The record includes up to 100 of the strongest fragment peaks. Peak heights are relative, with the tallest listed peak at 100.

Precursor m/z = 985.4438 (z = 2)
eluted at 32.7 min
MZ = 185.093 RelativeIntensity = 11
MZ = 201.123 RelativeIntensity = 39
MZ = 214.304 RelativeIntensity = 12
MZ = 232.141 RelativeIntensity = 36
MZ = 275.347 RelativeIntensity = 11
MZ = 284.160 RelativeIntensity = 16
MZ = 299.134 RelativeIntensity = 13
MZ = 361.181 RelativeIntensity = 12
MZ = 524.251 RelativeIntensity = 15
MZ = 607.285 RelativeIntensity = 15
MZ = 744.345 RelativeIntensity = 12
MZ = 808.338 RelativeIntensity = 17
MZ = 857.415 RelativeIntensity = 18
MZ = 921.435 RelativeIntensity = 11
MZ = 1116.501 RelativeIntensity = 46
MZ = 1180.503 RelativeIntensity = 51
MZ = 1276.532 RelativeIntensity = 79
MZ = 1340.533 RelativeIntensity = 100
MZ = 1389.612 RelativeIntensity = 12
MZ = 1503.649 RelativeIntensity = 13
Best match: VTTTNIC(+57.02)GSDLHM(+15.99)YEGR, 0.99
Molecular formula: C80H128N24O30S2
Bonds covered: 8 of 16
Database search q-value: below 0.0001
Order not fixed by the main ion series: V1-T2, T3-I6, G8-D10, H12-M13, G16-R17
Assignments: 1340.53: y11, 1276.53: y11-CH4SO, 1180.50: y10, 1116.50: y10-CH4SO, 201.12: b2, 232.14: y2, 808.34: y6, 284.16: b3-H2O, 607.29: y5-CH4SO, 524.25: y4, 361.18: y3, 744.35: y6-CH4SO, 1389.61: y12-CH4SO, 921.44: y7

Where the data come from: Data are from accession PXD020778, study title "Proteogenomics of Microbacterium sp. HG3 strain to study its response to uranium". Source species: Microbacterium sp. Sample details: strain: HG3. Cleavage enzyme: trypsin. MS instrument: Q Exactive HF.